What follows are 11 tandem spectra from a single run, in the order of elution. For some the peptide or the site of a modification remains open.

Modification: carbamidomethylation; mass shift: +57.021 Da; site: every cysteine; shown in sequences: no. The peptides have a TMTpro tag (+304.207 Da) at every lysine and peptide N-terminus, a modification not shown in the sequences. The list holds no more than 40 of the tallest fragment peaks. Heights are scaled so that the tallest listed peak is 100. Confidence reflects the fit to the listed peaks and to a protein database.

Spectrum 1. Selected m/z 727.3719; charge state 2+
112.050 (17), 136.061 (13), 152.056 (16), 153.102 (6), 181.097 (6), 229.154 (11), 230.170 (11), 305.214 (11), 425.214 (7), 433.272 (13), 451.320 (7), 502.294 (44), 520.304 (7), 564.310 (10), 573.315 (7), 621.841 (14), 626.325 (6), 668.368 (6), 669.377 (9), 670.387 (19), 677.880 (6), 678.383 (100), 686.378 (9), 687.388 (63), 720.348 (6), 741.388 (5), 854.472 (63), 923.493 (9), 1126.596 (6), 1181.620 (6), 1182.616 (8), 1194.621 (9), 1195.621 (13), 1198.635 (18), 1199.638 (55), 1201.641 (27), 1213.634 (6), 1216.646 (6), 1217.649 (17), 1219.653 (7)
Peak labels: y2 (229.154); tag ion (305.214); b1 (433.272); b2-H3PO4 (502.294); b8-H3PO4^2+ (564.310); int. PSPSTR (626.325); y6 (670.387); precursor-H3PO4^2+ (678.383); b4-H3PO4 (686.378); y8 (854.472); y9-H3PO4 (923.493)
Peptide: QS(ph)PSPSTRPI (moderate); alternatively QSPS(ph)PSTRPI (very weak)

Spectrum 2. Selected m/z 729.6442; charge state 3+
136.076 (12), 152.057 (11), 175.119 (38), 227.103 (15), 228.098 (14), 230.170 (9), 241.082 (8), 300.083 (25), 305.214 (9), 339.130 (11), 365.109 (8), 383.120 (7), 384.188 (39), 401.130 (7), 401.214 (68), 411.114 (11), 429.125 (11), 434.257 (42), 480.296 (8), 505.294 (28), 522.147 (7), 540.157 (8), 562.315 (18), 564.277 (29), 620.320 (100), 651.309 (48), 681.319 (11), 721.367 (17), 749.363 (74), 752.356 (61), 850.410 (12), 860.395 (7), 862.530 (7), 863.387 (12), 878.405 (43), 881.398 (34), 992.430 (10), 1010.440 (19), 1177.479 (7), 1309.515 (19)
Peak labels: imm Y (136.076); y1 (175.119); int. PE (227.103); int. DS(-h2o)D (300.083); tag ion (305.214); y3-NH3 (384.188); y3 (401.214); int. EDS(-h2o)D (429.125); b1 (434.257); b2 (505.294); y4 (564.277); b3 (620.320); y5 (651.309); a4 (721.367); b4 (749.363); y6 (752.356); a5 (850.410); b5-H2O (860.395); y7-H2O (863.387); b5 (878.405); y7 (881.398); y8-H2O (992.430); y8 (1010.440); b8 (1177.479); y11 (1309.515)
Peptide: EADEEDS(-h2o)DEETSYPER (moderate); alternatively EADEED(-h2o)SDEETSYPER (very weak); alternatively EADEEDSD(-h2o)EETSYPER (very weak)

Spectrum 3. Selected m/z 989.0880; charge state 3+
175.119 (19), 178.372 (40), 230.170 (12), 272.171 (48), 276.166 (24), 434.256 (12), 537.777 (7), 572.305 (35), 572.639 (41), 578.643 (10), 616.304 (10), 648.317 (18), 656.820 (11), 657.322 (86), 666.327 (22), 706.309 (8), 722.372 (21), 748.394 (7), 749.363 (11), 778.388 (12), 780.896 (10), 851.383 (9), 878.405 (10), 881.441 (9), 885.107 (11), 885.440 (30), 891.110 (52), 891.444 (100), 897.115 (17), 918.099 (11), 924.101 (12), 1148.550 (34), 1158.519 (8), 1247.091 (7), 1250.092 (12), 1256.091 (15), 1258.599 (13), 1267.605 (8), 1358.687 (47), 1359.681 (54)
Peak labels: y1 (175.119); y2 (276.166); b1 (434.256); b7-H3PO4^2+ (537.777); y8 (851.383); y11 (1148.550); y13 (1358.687); y13 iso1 (1359.681)
Peptide: EQGT(ph)ESRS(ph)ST(ph)PLPTVSSSAENTR (very weak); alternatively EQGT(ph)ESRSS(ph)T(ph)PLPTVSSSAENTR (very weak); alternatively EQGT(ph)ESRS(ph)S(ph)TPLPTVSSSAENTR (very weak); alternatively EQGTES(ph)RS(ph)ST(ph)PLPTVSSSAENTR (very weak)

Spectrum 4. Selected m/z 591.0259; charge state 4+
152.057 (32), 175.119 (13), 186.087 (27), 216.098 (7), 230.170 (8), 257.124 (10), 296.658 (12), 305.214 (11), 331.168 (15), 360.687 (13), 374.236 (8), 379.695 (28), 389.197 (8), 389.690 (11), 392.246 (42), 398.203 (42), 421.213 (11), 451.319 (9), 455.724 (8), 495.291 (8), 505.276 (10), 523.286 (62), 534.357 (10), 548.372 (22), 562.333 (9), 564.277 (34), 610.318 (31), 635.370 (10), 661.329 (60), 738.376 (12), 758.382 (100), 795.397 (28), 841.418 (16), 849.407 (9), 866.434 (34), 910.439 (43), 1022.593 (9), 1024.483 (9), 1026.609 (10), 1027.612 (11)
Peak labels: y1 (175.119); int. QG (186.087); int. SQ (216.098); int. QGA (257.124); tag ion (305.214); y5^2+ (331.168); y6^2+ (379.695); b1 (392.246); y7-H3PO4^2+ (421.213); a2 (495.291); b2-H2O (505.276); b2 (523.286); y4 (564.277); b3 (610.318); y5 (661.329); b4 (738.376); y6 (758.382); b5 (795.397); y7-H3PO4 (841.418); b6-NH3 (849.407); b6 (866.434)
Peptide: SMSQGAVANANST(ph)PPPYER (very strong)

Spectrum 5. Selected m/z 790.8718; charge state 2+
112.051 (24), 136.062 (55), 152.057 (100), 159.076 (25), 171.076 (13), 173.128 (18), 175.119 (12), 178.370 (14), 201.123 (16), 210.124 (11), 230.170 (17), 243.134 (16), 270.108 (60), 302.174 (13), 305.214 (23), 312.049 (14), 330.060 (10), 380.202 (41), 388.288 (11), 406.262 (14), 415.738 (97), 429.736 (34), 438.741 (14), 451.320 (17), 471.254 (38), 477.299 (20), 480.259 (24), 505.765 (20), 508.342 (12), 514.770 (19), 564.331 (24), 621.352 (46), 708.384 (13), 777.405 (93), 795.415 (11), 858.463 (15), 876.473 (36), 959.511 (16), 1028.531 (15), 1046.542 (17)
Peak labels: y2-H2O (159.076); tag ion (305.214); b1 (406.262); b2 (477.299); b3 (564.331); b4 (621.352); b5 (708.384); b6-H2O (777.405); b6 (795.415); b7-H2O (876.473)
Peptide: TASGSSVTS(ph)LEGT (weak); alternatively TASGSS(ph)VTSLEGT (very weak); alternatively TASGSSVT(ph)SLEGT (very weak); alternatively TASGSSVTSLEGT(ph) (very weak)

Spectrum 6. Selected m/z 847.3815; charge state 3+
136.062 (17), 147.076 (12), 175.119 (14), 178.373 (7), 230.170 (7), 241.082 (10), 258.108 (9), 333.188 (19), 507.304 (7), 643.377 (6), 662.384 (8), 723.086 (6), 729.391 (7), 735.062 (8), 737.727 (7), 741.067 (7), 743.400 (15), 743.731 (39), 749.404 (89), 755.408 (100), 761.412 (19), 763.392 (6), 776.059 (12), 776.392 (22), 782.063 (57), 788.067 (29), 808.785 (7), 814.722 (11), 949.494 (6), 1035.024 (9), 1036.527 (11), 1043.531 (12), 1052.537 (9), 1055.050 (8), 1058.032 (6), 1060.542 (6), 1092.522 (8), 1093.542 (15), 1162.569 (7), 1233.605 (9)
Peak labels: y1 (175.119); y3 (333.188); y7 (763.392); precursor-H3PO4^3+ (814.722); y9 (949.494); y10 (1036.527); y11 (1093.542); y12-H3PO4 (1162.569); y13-H3PO4 (1233.605)
Peptide: LMRS(ph)RT(ph)AS(ph)GSSVTSLEGTR (moderate)

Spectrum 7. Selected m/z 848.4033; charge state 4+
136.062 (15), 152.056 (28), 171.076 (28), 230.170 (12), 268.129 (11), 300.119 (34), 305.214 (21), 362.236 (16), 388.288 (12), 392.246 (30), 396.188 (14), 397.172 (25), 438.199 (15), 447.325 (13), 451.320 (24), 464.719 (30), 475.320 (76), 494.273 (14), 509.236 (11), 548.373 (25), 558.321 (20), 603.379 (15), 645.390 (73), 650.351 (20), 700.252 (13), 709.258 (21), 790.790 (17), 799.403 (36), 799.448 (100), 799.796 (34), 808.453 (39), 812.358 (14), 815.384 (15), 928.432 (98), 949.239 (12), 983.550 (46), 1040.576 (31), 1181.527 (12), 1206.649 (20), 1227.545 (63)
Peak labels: int. P(ox)GP (268.129); int. P(ox)GE (300.119); tag ion (305.214); b1 (362.236); int. P(ox)GPQ (396.188); int. PP(ox)GE (397.172); int. P(ox)GPP(ox)G (438.199); a2 (447.325); y10^2+ (464.719); b2 (475.320); int. P(ox)GPP(ox)GA (509.236); b4 (645.390); y17^2+ (812.358); y9 (815.384); y10 (928.432); b8 (983.550); y13 (1227.545)
Peptide: GLP(ox)GPP(ox)GAP(ox)GPQGFQGPP(ox)GEP(ox)GEP(ox)GGSGPMGPR (very weak)

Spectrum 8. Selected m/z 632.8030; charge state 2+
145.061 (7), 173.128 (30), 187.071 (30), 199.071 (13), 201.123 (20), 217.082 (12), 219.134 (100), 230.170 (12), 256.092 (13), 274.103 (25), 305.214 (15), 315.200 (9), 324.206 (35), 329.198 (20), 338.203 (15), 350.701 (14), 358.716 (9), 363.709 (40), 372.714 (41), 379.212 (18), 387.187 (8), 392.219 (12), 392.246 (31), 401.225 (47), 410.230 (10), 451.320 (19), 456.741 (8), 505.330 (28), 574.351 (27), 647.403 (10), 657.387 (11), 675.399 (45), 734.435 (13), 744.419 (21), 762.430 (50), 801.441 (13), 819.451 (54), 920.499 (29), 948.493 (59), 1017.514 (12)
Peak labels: int. SG (145.061); int. GE (187.071); int. ES-H2O (199.071); y2-H2O (201.123); int. ES (217.082); y2 (219.134); int. SGE-H2O (256.092); int. SGE (274.103); tag ion (305.214); y4-H2O (387.187); b1 (392.246); b2 (505.330); b3-H3PO4 (574.351); b4-H3PO4 (675.399); b5-H3PO4 (762.430); b6-H3PO4 (819.451); b7-H3PO4 (948.493)
Peptide: SLS(ph)TSGESL (strong); alternatively SLST(ph)SGESL (very weak); alternatively SLSTS(ph)GESL (very weak)

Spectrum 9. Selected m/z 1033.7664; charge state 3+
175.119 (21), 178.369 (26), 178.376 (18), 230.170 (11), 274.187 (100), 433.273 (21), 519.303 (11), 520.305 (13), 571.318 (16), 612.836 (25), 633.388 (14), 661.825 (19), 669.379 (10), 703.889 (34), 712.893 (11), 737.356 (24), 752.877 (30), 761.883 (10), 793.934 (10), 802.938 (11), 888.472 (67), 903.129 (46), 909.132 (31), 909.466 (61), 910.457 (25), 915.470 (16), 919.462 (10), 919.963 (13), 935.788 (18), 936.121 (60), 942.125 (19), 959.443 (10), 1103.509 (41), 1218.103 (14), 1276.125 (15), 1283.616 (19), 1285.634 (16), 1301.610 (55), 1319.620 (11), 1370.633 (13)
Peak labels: y1 (175.119); y2 (274.187); b1 (433.273); b2 (520.305); b8-H3PO4^2+ (571.318); b3 (633.388); b9-H3PO4^2+ (661.825); y6 (737.356); b6-H3PO4 (888.472); y10-H3PO4 (1103.509); y12-H3PO4 (1301.610)
Peptide: QSLGES(ph)PRT(ph)LS(ph)PTPS(ph)AEGYQDVR (moderate); alternatively QSLGES(ph)PRT(ph)LSPT(ph)PS(ph)AEGYQDVR (very weak); alternatively QSLGES(ph)PRTLS(ph)PT(ph)PS(ph)AEGYQDVR (very weak)

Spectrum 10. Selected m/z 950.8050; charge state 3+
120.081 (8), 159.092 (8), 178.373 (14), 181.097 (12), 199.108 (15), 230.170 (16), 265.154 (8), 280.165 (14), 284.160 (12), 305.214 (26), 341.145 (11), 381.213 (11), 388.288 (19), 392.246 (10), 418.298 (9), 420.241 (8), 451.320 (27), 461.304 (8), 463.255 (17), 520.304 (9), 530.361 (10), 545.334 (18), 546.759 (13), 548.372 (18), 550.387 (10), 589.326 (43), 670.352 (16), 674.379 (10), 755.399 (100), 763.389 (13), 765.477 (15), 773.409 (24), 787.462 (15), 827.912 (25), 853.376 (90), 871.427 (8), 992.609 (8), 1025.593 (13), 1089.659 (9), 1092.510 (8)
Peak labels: tag ion (305.214); y1 (451.320); y2 (550.387); b5 (674.379); y4 (765.477); b6 (787.462); y6 (1025.593)
Peptide: GSPGALS(ph)SDSELPENPYSQVK (weak); alternatively GSPGALSS(ph)DSELPENPYSQVK (very weak); alternatively GSPGALSSDS(ph)ELPENPYSQVK (very weak)

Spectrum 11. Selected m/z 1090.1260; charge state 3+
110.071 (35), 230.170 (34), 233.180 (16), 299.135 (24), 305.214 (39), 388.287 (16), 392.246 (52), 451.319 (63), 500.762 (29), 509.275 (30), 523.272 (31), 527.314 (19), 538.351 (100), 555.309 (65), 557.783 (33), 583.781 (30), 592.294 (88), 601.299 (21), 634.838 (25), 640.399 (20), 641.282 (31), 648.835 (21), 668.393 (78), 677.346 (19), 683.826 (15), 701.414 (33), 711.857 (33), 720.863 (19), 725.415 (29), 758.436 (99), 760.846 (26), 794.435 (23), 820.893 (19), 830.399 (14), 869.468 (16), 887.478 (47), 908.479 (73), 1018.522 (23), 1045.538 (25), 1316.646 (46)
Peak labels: imm H (110.071); int. PSN (299.135); tag ion (305.214); b1 (392.246); y1 (451.319); y6-H2O^2+ (500.762); b7-H3PO4^2+ (523.272); a2 (527.314); y2 (538.351); b2 (555.309); y7-H2O^2+ (557.783); y8-H2O^2+ (601.299); a3 (640.399); b3 (668.393); y3 (701.414); b4 (725.415); y4 (758.436); b5-H3PO4 (794.435); y5-H2O (869.468); y5 (887.478); b6-H3PO4 (908.479); y6 (1018.522); b7-H3PO4 (1045.538); y9 (1316.646)
Peptide: SYIGS(ph)NHS(ph)SLGSMS(ph)PSNMEGYSK (very weak); alternatively SYIGS(ph)NHSS(ph)LGSMS(ph)PSNMEGYSK (very weak); alternatively SYIGS(ph)NHSSLGS(ph)MS(ph)PSNMEGYSK (very weak); alternatively SYIGS(ph)NHS(ph)SLGS(ph)MSPSNMEGYSK (very weak)

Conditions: Source species: Mus musculus. Mouse pancreas tissue from a KRAS G12D PanIN model was analysed to study the role of BCKDK and BCKDH complex loss in pancreatic neoplasia. Phosphopeptides were enriched and quantified with TMT 16-plex labelling. The sample: material: pancreas tissue; extract: phosphopeptide enrichment (Fe-NTA). Proteins were digested with trypsin. How were the spectra acquired? On Orbitrap Fusion Lumos, using HCD.